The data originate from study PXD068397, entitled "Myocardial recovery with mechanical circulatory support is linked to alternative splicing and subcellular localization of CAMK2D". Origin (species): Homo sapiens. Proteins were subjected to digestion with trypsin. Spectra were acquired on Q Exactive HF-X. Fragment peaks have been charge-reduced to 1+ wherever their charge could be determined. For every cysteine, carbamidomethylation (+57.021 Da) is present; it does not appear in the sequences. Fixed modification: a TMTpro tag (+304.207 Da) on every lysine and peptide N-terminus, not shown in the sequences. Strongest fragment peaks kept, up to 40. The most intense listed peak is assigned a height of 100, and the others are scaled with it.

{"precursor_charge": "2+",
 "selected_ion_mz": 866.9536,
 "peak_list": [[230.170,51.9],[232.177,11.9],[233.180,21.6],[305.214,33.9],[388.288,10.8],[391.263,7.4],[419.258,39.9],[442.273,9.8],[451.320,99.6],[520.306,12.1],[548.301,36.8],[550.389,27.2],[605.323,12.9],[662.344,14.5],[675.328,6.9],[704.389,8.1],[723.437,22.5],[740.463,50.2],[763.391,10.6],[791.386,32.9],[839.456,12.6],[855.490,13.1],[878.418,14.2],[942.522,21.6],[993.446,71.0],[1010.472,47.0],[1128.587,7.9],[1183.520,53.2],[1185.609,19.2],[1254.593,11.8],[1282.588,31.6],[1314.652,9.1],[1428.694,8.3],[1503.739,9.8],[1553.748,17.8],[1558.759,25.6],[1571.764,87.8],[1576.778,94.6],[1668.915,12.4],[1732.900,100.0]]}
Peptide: NEGGESDW[Trp->Kynurenin]VK
Estimated probability: 0.90
Alternative assignments: none close
PTMs: oxidation to kynurenine on W8
Mass error: +0.1 ppm
Matched intensity: 63%
Cleavages seen: 9 of 9
Protein match: Titin (TTN, Q8WZ42)
Residues: 19106-19115
Precursor neutral mass: 1731.893 Da
Residues the ladder does not order: none
Peak annotations: y1 at 451.320, y2 at 550.389, y3 at 740.463, y4 at 855.490, y5 at 942.522, y7 at 1128.587, y8 at 1185.609, y9 at 1314.652, b1 at 419.258, b2 at 548.301, b3 at 605.323, b4 at 662.344, b5 at 791.386, b6 at 878.418, b7 at 993.446, b8 at 1183.520, b9 at 1282.588, y3-NH3 at 723.437, a1 at 391.263, a2 at 520.306, a5 at 763.391, a9 at 1254.593, precursor at 1732.900, intact tag at 305.214